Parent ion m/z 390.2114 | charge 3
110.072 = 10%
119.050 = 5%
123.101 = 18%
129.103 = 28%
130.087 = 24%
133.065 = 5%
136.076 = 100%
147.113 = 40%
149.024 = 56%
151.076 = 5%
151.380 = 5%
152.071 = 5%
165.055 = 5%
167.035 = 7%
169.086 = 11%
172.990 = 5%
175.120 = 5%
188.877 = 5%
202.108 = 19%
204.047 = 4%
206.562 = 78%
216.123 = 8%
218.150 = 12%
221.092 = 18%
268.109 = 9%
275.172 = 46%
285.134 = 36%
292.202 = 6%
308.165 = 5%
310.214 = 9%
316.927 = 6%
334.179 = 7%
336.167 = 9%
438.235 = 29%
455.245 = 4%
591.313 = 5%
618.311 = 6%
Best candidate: FHIGYLYGAK
Estimated confidence: firm
Close rivals: none
Modified residues: none
Calculated monoisotopic mass: 1167.6077 Da
Mass error: +4.0 ppm
Share of listed intensity explained: 55%
Organism: Pyrococcus furiosus
Measured neutral mass: 1167.612 Da
Peak labels: 110.072: immonium H | 129.103: y1-H2O+ | 130.087: y1-NH3+ | 136.076: immonium Y | 147.113: y1+ | 218.150: y2+ | 221.092: int(GY) | 275.172: y3+ | 285.134: b2+ | 334.179: int(IGY) | 438.235: y4+ | 455.245: b4+ | 618.311: b5+

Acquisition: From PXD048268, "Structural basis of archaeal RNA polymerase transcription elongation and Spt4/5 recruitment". The biological material was derived from Pyrococcus furiosus. Recorded for this sample: material: His-tag affinity eluate from cell lysate; genotype: His-tagged rpoD (RNA polymerase subunit D); treatment: pulldown bait: His-tagged RNA polymerase; time: 12 hours growth; medium: half-strength SME with yeast extract, peptone, pyruvate; setting: 95 °C, anaerobic. Digestion enzyme: trypsin. For these measurements the instrument was Q Exactive HF.